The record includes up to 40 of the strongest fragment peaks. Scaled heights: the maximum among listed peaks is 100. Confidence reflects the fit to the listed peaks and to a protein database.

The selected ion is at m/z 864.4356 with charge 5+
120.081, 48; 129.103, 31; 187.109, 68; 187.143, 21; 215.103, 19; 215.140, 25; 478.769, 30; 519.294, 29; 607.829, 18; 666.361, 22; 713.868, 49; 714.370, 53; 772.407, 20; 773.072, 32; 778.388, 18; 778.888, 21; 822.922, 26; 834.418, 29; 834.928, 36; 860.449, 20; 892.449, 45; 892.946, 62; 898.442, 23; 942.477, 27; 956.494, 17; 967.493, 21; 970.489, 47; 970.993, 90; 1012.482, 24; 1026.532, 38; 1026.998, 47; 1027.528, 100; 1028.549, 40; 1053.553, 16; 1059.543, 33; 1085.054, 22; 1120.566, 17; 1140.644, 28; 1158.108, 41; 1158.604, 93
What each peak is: Imm-F = 120.081; a2 = 187.109; b2 = 215.103; y10 2+ = 607.829; y12 2+ = 713.868; y12 2+ M+1 = 714.370; y13 2+ = 778.388; y13 2+ M+1 = 778.888; y14 2+ = 834.928; y15-CH4SO 2+ = 860.449; y15 2+ = 892.449; y15 2+ M+1 = 892.946; y17 2+ = 970.489; y17 2+ M+1 = 970.993
Rank 1: DVPFDGVFVAIGHVPNSEQAADLGVDLEPDGSIKVDRHM(ox)R, possible
Observed mass: 4317.142 Da

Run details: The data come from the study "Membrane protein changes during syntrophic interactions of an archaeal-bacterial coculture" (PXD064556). The study's record names Nitratidesulfovibrio vulgaris str. Hildenborough and Methanococcus maripaludis S2. Recorded for this sample: material: whole cells; medium: CCMA medium, anaerobic, 37 °C; time: stationary phase. Enzyme used for proteolysis: trypsin. Setup: Orbitrap Exploris 480, HCD.